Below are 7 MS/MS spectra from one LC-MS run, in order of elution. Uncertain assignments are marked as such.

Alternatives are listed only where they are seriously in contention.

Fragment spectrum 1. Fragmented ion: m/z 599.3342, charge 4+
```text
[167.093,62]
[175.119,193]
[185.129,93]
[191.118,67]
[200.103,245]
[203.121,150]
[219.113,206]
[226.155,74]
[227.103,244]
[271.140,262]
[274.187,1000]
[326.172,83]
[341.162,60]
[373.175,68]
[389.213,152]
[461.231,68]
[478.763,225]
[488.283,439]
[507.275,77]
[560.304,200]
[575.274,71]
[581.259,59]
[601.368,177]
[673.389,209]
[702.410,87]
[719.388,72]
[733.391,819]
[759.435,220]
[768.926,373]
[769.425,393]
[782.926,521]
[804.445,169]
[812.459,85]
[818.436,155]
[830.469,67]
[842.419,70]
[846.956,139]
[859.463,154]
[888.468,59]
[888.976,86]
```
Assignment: ASDVRDTSLRLPPGVAGTIVDVR
How sure: 90%
Alternative assignments: none close
Precursor mass error: +2.1 ppm; Intensity explained: 54%; Cleavages seen: 10 of 22; Protein's organism: Caulobacter vibrioides
Ion assignments: y1 at 175.119 | y2 at 274.187 | y3 at 389.213 | y4 at 488.283 | y5 at 601.368 | y6 at 702.410 | y7 at 759.435 | y8 at 830.469 | b4 at 373.175 | b14++ at 733.391 | b15++ at 782.926 | b16++ at 818.436 | b17++ at 846.956 | y8-H2O at 812.459 | b18-H2O++ at 888.468 | b18-H2O++ iso1 at 888.976

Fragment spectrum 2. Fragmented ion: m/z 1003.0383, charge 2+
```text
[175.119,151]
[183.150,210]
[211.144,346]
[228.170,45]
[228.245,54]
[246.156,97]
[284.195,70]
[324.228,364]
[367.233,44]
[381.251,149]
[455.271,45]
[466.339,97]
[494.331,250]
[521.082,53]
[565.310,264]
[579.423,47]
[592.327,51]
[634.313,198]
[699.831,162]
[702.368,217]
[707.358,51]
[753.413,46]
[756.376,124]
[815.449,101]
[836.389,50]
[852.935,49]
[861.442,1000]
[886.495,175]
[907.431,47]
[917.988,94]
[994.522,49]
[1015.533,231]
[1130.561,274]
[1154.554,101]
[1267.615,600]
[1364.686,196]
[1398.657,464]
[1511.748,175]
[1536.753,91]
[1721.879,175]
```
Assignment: LGIPLLMHDEALHGYVAR
How sure: 99%
Alternative assignments: none close
Precursor mass error: +0.3 ppm; Intensity explained: 89%; Cleavages seen: 14 of 17; Protein's organism: Caulobacter vibrioides
Ion assignments: y1 at 175.119 | y2 at 246.156 | y5 at 565.310 | y6 at 702.368 | y7 at 815.449 | y8 at 886.495 | y9 at 1015.533 | y10 at 1130.561 | y11 at 1267.615 | y11++ at 634.313 | y12 at 1398.657 | y12++ at 699.831 | y13 at 1511.748 | y13++ at 756.376 | y15 at 1721.879 | y15++ at 861.442 | y16++ at 917.988 | b3 at 284.195 | b4 at 381.251 | b5 at 494.331 | y15-NH3++ at 852.935 | a5 at 466.339 | p-NH3++ at 994.522 | int. IP-CO at 183.150 | int. IP at 211.144 | int. IPL at 324.228 | int. PLLM at 455.271 | int. PLLMH at 592.327 | int. PLLMHD at 707.358

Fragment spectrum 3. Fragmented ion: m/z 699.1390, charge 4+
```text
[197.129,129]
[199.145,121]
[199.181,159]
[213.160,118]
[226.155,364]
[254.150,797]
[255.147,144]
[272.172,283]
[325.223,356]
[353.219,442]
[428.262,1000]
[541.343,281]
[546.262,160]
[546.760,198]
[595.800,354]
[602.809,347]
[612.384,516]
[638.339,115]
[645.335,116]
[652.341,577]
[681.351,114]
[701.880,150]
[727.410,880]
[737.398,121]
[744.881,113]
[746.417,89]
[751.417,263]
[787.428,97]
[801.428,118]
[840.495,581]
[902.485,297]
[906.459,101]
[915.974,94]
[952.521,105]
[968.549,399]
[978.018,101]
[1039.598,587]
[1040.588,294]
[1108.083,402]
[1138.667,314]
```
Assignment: GPVVLISNSPRPSHDVVAQLDALGVPR
How sure: 90%
Alternative assignments: none close
Precursor mass error: -1.0 ppm; Intensity explained: 65%; Cleavages seen: 12 of 26; Protein's organism: Caulobacter vibrioides
Ion assignments: y2 at 272.172 | y4 at 428.262 | y5 at 541.343 | y6 at 612.384 | y7 at 727.410 | y8 at 840.495 | y9 at 968.549 | y10 at 1039.598 | y11 at 1138.667 | y21++ at 1108.083 | b3 at 254.150 | b4 at 353.219 | y2-NH3 at 255.147 | a3 at 226.155 | a4 at 325.223 | int. PV at 197.129 | int. VV at 199.145 | int. VL at 213.160

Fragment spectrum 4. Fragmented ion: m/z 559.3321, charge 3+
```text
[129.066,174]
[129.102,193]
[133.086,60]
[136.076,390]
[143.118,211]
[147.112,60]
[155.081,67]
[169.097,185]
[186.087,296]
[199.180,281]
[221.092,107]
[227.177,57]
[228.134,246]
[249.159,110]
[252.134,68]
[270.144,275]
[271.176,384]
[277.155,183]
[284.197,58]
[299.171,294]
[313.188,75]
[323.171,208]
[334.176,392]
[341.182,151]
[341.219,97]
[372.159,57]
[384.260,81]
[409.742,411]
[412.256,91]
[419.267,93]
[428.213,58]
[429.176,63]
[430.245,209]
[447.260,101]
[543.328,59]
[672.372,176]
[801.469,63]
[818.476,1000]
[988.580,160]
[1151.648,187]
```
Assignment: AGGLLIYGIPGFKLEK
How sure: 99%
Alternative assignments: none close
Precursor mass error: +2.1 ppm; Intensity explained: 79%; Cleavages seen: 8 of 15; Protein's organism: Caulobacter vibrioides
Ion assignments: y1 at 147.112 | y7 at 818.476 | y7++ at 409.742 | y9 at 988.580 | y10 at 1151.648 | b2 at 129.066 | b3 at 186.087 | b4 at 299.171 | b5 at 412.256 | y1-H2O at 129.102 | a4 at 271.176 | a5 at 384.260 | int. PG at 155.081 | int. LL-CO at 199.180 | int. YG at 221.092 | int. LL at 227.177 | int. GGL at 228.134 | int. IY-CO at 249.159 | int. IY at 277.155 | int. GLL at 284.197 | int. IYG at 334.176 | int. GGLL at 341.219 | int. PGFK at 430.245 | int. LIYG at 447.260 | int. PGFKL at 543.328 | int. PGFKLE at 672.372 | imm. Y at 136.076

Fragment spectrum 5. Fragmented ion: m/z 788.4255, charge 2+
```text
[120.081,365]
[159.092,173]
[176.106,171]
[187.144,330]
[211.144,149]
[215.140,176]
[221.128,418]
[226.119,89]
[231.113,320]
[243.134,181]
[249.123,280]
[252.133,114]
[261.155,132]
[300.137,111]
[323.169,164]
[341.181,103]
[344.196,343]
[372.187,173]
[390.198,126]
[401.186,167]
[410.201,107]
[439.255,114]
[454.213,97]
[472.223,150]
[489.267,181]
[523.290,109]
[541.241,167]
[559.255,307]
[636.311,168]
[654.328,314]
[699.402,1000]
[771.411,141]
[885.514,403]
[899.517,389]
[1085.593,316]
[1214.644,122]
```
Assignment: FTIEWSLPLVENK
How sure: 99%
Alternative assignments: none close
Precursor mass error: +1.3 ppm; Intensity explained: 65%; Cleavages seen: 8 of 12; Protein's organism: Caulobacter vibrioides
Ion assignments: y2 at 261.155 | y3 at 390.198 | y4 at 489.267 | y6 at 699.402 | y8 at 899.517 | y9 at 1085.593 | y10 at 1214.644 | b2 at 249.123 | y3-H2O at 372.187 | b2-H2O at 231.113 | b3-H2O at 344.196 | a2 at 221.128 | int. TI-CO at 187.144 | int. LP at 211.144 | int. TI at 215.140 | int. IE at 243.134 | int. PLVE at 439.255 | imm. F at 120.081 | imm. W at 159.092

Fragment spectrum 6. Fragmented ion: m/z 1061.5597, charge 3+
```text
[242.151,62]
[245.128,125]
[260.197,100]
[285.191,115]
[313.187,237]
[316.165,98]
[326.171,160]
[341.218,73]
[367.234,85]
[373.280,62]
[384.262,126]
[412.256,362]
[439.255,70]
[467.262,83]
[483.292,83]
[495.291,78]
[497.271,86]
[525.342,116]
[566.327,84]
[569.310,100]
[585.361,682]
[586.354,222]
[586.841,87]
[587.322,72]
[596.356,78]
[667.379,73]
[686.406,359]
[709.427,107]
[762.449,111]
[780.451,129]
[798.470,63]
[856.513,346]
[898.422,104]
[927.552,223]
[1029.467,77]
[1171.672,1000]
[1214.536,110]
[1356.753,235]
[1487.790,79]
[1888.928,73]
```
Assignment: AGALVITTAPVTAQGTDQMGQPFAGLTPDIIK
How sure: 90%
Alternative assignments: none close
Precursor mass error: -3.8 ppm; Intensity explained: 76%; Cleavages seen: 13 of 31; Protein's organism: Caulobacter vibrioides
Ion assignments: y2 at 260.197 | y3 at 373.280 | y5 at 585.361 | y6 at 686.406 | y8 at 856.513 | y9 at 927.552 | y11 at 1171.672 | y13 at 1356.753 | y14 at 1487.790 | b4 at 313.187 | b5 at 412.256 | b6 at 525.342 | b9 at 798.470 | b8-H2O at 709.427 | a4 at 285.191 | a5 at 384.262 | int. GAL at 242.151 | int. PF at 245.128 | int. PFA at 316.165 | int. PDI at 326.171 | int. GALV at 341.218 | int. PDII at 439.255 | int. PVTAQ at 497.271 | int. PFAGLT at 587.322

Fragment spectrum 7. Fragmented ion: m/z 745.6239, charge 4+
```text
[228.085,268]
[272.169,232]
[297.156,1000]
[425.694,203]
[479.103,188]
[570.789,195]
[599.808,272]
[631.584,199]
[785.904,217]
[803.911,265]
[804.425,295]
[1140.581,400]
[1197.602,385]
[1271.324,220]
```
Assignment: MELLDAFVGYAYPAQIGPGVYDIHSPR
How sure: 60%
Alternative assignments: none close
Ion assignments: y2 at 272.169 | y10 at 1140.581 | y10++ at 570.789 | y11 at 1197.602 | y15++ at 803.911 | int. PAQ at 297.156

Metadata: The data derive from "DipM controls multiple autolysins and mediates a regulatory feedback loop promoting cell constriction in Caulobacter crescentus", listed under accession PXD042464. Sample species: Caulobacter vibrioides. The study maps protein interaction partners of the cell-division regulator DipM and its autolysin targets in Caulobacter crescentus by crosslinking co-immunoprecipitation and mass spectrometry. These runs belong to the SdpA-FLAG bait experiment, in which the FLAG-tagged lytic transglycosylase SdpA is compared with an untagged SdpA control strain. Digestion protease: trypsin. Fragment spectra were generated by HCD and measured on Q Exactive Plus.